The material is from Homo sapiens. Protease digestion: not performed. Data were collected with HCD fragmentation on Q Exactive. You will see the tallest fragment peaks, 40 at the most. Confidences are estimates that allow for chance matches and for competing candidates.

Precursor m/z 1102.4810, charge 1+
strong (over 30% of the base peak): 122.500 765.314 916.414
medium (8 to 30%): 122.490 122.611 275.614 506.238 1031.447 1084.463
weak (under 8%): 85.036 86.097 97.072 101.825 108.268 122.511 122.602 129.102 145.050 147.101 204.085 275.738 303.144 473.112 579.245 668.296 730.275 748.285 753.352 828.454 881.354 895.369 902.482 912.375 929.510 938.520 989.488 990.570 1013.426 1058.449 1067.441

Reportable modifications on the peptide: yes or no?
No, there is none to report.

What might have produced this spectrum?
GEYRGSDFTA [almost certain, 99%]

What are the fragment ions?
b7 = 765.314 | y8 = 916.414 | precursor-H2O = 1084.463 | b4 = 506.238 | y6-H2O = 579.245 | b8 = 912.375 | b7-NH3 = 748.285 | y7 = 753.352 | b8-NH3 = 895.369 | b9 = 1013.426

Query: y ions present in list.
y7 and y8.

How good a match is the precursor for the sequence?
Taking 1102.4800 as the calculated m/z, the error equals +0.9 ppm.

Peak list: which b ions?
b4, b7, b8 and b9.